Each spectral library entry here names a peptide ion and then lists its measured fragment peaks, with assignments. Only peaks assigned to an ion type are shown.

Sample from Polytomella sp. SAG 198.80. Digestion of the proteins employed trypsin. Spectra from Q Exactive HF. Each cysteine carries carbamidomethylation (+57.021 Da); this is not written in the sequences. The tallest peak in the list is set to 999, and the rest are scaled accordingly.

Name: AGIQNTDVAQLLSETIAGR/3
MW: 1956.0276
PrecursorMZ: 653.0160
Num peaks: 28
175.119 16 y1
200.103 16 internal AQ
232.141 15 y2
303.177 27 y3
370.206 16 b4
416.263 52 y4
484.247 15 b5
517.308 184 y5
535.295 15 y10-H2O++
585.301 29 b6
646.350 211 y6
682.307 63 b7-H2O
700.321 128 b7
715.369 64 y7-H2O
733.383 999 y7
782.368 134 b8-NH3
799.394 245 b8
828.446 57 y8-H2O
846.466 583 y8
853.410 71 b9-NH3
870.422 175 b9
941.542 63 y9-H2O
959.547 312 y9
980.472 126 b10-H2O
998.484 376 b10
1087.620 69 y10
1093.555 68 b11-H2O
1111.563 103 b11
Estimated probability: 0.99

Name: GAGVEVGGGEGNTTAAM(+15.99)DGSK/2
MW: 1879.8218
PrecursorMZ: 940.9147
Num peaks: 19
129.103 41 y1-H2O
257.160 79 a4
268.129 46 internal GVE-H2O
285.156 61 b4
286.140 40 internal GVE
386.202 60 a5
396.188 41 b5-H2O
406.194 47 y4
414.202 61 b5
553.225 104 y5
560.268 65 y6-CH4SO
624.260 220 y6
695.303 138 y7
796.355 138 y8
897.387 117 y9
1068.474 212 y11
1311.523 248 y14
1368.573 999 y15
1596.652 577 y17
Estimated probability: 0.99

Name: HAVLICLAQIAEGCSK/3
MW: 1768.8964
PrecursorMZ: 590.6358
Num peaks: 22
110.071 47 imm(H)
129.102 85 y1-H2O
133.042 50 imm(C(cam))
147.112 42 y1
209.103 43 b2
234.143 61 y2
308.169 94 b3
313.185 42 internal LAQ
347.687 73 b6++
394.176 85 y3
404.224 47 b7++
421.253 337 b4
451.194 326 y4
534.338 512 b5
580.231 318 y5
651.272 999 y6
694.366 911 b6
764.350 505 y7
807.443 391 b7
875.384 308 y8-NH3
878.486 367 b8
892.414 167 y8
Estimated probability: 0.99

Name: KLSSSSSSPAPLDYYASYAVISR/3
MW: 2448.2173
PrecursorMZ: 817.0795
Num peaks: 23
136.075 97 imm(Y)
175.118 41 y1
326.169 197 internal PLD
375.232 36 y3
474.300 57 y4
494.260 38 internal PAPLD
515.257 57 b11++
545.335 145 y5
677.339 36 b7
708.405 164 y6
746.357 111 b8-H2O
759.374 62 y13++
764.367 132 b8
795.430 628 y7
866.468 999 y8
914.445 207 b10-H2O
932.463 851 b10
1011.504 88 b11-H2O
1029.528 807 b11
1142.579 131 b12
1192.583 341 y10
1257.609 567 b13
1307.610 639 y11
Estimated probability: 0.99

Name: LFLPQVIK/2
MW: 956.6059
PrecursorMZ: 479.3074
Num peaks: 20
120.080 137 imm(F)
129.101 32 y1-H2O
130.086 17 y1-NH3
147.112 32 y1
211.142 14 internal LP
226.117 136 internal PQ
233.163 333 a2
244.163 13 y4++
260.196 39 y2
261.158 194 b2
292.690 26 y5++
325.185 338 internal PQV
339.202 50 internal LPQ
359.263 87 y3
438.270 242 internal LPQV
470.306 20 p-H2O++
487.322 41 y4
584.372 999 y5
697.455 442 y6
844.520 155 y7
Estimated probability: 0.99